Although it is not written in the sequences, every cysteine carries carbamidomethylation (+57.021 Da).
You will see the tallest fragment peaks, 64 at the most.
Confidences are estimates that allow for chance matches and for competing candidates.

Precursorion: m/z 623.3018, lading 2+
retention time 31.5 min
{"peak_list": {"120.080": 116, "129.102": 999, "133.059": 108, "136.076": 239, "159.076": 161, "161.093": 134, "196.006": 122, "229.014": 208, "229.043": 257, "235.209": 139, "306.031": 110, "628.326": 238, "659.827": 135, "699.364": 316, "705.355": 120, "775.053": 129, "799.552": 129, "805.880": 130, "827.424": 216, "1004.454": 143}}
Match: KEADLAAQEEAA (prob. 75%); or KLGAEEAAGAVDD (prob. 15%)
Measured neutral mass: 1244.589 Da
Fragment annotation, taking the likeliest candidate: 161.09 y2, 628.33 b6, 699.36 b7, 827.42 b8

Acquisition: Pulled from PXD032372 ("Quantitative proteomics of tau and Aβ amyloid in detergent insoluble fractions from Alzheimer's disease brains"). Sample from Homo sapiens. Sample conditions: material: frontal cortex; clinical group: Alzheimer's disease. The peptides come from proteins digested with Lys-N. The spectra come from Orbitrap Eclipse, and fragmentation was by HCD.